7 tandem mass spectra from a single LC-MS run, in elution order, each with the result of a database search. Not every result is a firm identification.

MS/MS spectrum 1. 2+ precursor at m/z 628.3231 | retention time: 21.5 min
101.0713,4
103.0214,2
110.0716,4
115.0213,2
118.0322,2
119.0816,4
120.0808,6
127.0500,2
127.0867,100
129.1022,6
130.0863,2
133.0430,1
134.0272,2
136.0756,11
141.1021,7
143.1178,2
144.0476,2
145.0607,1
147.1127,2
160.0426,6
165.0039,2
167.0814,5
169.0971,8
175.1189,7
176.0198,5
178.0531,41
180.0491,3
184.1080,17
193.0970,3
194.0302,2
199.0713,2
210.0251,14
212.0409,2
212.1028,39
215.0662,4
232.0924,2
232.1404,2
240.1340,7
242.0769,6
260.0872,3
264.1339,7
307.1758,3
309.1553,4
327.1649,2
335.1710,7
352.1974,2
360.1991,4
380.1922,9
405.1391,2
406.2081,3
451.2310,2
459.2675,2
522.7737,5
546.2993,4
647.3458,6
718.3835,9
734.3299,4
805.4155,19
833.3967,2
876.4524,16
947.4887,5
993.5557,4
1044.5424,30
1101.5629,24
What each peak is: a(1) 127.0867, internal PA-CO 141.1021, internal PA 169.0971, y(1) 175.1189, a(2) 184.1080, b(2) 212.1028, y(2) 232.1404, internal PAA 240.1340, b(3) 309.1553, internal PAAS 327.1649, a(4) 352.1974, y(4) 360.1991, b(4) 380.1922, b(5) 451.2310, y(5) 459.2675, y(12)^2 522.7737, y(6) 546.2993, y(7) 647.3458, y(8) 718.3835, y(9) 805.4155, y(10) 876.4524, y(11) 947.4887, y(12) 1044.5424, y(13) 1101.5629
Call: [Carbamidomethyl]-PGPAASATSVGAGR (high)
PTMs: carbamidomethylation on the N-terminus | Bond coverage: 12 of 13

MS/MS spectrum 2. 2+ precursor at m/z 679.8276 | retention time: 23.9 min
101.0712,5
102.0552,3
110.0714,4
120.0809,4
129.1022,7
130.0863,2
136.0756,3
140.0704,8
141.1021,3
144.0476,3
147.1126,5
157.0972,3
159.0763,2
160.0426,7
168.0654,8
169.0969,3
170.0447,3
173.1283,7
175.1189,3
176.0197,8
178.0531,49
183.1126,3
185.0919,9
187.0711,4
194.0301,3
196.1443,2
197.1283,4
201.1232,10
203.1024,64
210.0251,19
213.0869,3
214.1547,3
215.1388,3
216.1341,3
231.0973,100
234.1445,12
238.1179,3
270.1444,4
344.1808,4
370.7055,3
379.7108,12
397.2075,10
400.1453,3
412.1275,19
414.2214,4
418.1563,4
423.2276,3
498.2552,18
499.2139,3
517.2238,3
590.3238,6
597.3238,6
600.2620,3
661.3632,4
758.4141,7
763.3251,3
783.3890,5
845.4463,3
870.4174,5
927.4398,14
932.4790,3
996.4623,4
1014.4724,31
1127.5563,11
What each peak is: immonium E 102.0552, y(1)-H2O 129.1022, y(1)-NH3 130.0863, immonium Y 136.0756, y(1) 147.1126, internal GE-CO 159.0763, internal IS-CO 173.1283, internal IS-H2O 183.1126, internal GE 187.0711, internal IS 201.1232, a(2) 203.1024, b(2)-H2O 213.0869, y(2)-H2O 216.1341, b(2) 231.0973, y(2) 234.1445, b(3) 344.1808, y(3) 397.2075, y(4) 498.2552, y(5) 597.3238, y(7) 783.3890, y(8) 870.4174, y(9) 927.4398, y(10)-H2O 996.4623, y(10) 1014.4724, y(11) 1127.5563
Call: TEISGSGEVTYSK picked at isotope +1 (very high)
PTMs: none | Bond coverage: 10 of 12

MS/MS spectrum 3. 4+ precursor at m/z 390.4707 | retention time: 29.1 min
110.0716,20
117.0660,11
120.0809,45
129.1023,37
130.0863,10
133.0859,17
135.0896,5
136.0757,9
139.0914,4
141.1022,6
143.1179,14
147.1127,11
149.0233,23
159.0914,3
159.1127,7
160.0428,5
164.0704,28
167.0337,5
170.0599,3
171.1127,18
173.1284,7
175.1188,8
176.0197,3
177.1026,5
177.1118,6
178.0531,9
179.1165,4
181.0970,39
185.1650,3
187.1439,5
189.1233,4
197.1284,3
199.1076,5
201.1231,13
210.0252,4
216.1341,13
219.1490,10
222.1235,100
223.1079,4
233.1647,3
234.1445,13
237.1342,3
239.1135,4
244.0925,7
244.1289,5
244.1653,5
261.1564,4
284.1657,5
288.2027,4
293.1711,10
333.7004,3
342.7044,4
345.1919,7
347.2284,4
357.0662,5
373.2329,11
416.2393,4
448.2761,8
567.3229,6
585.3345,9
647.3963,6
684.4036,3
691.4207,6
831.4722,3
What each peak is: immonium H 110.0716, a(1) 117.0660, immonium F 120.0809, y(1)-H2O 129.1023, y(1)-NH3 130.0863, y(1) 147.1127, a(2) 216.1341, y(2) 234.1445, b(2) 244.1289, y(5)-H2O^2 284.1657, y(5)^2 293.1711, y(6)-H2O^2 333.7004, y(6)^2 342.7044, y(3) 347.2284, y(7)^2 416.2393, y(4) 448.2761, y(5)-H2O 567.3229, y(5) 585.3345, y(6) 684.4036, y(7) 831.4722
Call: [Carbamidomethyl]-SVKDQIFVHTISK (moderate)

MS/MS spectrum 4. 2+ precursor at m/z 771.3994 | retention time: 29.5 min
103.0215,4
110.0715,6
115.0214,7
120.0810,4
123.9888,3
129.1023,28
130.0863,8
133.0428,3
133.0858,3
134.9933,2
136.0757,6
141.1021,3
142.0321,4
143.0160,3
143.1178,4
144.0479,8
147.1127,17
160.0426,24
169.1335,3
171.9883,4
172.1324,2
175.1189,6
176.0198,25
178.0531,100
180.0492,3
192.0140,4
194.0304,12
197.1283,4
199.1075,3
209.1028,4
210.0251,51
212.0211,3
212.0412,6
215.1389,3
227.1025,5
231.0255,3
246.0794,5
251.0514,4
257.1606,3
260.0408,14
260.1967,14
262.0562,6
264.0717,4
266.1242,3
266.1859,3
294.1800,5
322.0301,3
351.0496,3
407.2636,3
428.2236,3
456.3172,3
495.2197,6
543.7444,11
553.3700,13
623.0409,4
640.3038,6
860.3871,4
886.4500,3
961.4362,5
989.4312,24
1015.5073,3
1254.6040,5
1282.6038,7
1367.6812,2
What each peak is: a(1) 129.1023, y(1)-NH3 130.0863, immonium Y 136.0757, y(1) 147.1127, y(2) 260.1967, internal PPV 294.1800, internal PPVL 407.2636, b(3) 428.2236, y(4) 456.3172, b(8)^2 495.2197, b(9)^2 543.7444, y(5) 553.3700, b(5) 640.3038, b(7) 860.3871, a(8) 961.4362, b(8) 989.4312, a(11) 1254.6040, b(11) 1282.6038, y(12)-H2O 1367.6812
Call: [Carbamidomethyl]-VDRPDGYEPPVLK (low); or VD[Carbamidomethyl]RPDGYEPPVLK (very low)
The site of the modification is ambiguous.

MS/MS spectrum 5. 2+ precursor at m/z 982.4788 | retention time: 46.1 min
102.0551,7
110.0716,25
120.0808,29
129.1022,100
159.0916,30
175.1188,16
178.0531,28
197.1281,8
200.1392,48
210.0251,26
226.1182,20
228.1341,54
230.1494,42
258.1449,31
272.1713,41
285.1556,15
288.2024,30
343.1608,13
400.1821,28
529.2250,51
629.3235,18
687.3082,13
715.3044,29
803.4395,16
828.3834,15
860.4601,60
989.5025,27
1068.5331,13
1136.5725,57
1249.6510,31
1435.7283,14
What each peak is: immonium E 102.0551, immonium F 120.0808, a(1) 129.1022, immonium W 159.0916, y(1) 175.1188, a(2) 200.1392, b(2) 228.1341, y(2) 272.1713, b(3) 285.1556, b(4) 400.1821, b(5) 529.2250, a(6) 687.3082, b(6) 715.3044, y(7) 803.4395, b(7) 828.3834, y(8) 860.4601, y(9) 989.5025, y(10) 1136.5725, y(11) 1249.6510, y(12) 1435.7283
Call: [Carbamidomethyl]-VAGDEWLFEGPGTYLPR (moderate)

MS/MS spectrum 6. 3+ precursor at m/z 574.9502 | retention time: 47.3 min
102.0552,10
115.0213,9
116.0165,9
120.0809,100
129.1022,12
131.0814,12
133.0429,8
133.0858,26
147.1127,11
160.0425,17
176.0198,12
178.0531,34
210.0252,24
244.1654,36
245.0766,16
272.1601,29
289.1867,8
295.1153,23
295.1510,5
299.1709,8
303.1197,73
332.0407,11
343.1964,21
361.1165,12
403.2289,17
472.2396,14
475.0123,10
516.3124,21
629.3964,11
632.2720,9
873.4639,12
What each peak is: immonium E 102.0552, immonium F 120.0809, y(1)-H2O 129.1022, a(1) 131.0814, immonium C(cam) 133.0429, y(1) 147.1127, a(2) 244.1654, internal DE 245.0766, b(2) 272.1601, y(3) 289.1867, internal INA 299.1709, b(3) 343.1964, internal AEC[Carbamidomethyl] 361.1165, y(4) 403.2289, b(4) 472.2396, y(5) 516.3124, y(6) 629.3964, b(5) 632.2720, y(8) 873.4639
Call: [Carbamidomethyl]-TIAEC[Carbamidomethyl]FADELINAAK (moderate)

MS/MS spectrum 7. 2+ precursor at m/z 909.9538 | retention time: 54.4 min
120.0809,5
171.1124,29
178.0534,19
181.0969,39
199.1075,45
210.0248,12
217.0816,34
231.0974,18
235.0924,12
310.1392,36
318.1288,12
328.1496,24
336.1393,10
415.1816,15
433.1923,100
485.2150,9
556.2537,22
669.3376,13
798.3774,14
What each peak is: immonium F 120.0809, internal PT-CO 171.1124, internal PT-H2O 181.0969, internal PT 199.1075, y(2)-H2O 217.0816, internal TE 231.0974, y(2) 235.0924, internal PTE-H2O 310.1392, y(3)-H2O 318.1288, internal PTE 328.1496, y(3) 336.1393, y(4)-H2O 415.1816, y(4) 433.1923, b(5) 485.2150, b(6) 556.2537, b(7) 669.3376, b(8) 798.3774
Call: C[Carbamidomethyl]GGPLAIEIFDLVPTES picked at isotope +1 (high)
PTMs: carbamidomethylation on C1 | Bond coverage: 7 of 16

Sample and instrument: Sampled organism(s): Macrostomum lignano. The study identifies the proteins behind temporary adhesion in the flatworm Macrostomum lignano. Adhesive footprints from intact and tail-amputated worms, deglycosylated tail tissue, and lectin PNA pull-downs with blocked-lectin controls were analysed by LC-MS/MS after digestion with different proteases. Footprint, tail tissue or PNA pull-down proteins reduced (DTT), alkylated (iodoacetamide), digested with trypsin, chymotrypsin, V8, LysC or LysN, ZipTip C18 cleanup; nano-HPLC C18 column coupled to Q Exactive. The sample: strain: DV1; material: adhesive footprints. The peptides come from proteins digested with trypsin. Acquired on Q Exactive with HCD.